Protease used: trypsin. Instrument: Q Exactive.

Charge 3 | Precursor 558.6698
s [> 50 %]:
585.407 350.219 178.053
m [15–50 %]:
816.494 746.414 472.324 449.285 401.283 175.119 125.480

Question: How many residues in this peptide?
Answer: The peptide is 15 residues long.

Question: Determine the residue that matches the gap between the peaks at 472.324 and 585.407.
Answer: The peaks are 113.083 apart, matching leucine or isoleucine (L/I) with residue mass 113.084.

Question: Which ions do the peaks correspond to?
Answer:
175.119 y1
350.219 b3
401.283 y3
449.285 b4
472.324 y4
585.407 y5
746.414 b7

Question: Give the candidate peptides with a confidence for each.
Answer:
* IHVVPAELTELALLR (high, 99%)

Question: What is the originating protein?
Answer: CRP/FNR family transcriptional regulator (RAM_16465, A0A9R0NW85), residues 78 to 92.

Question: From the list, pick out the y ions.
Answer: y1, y3, y4 and y5.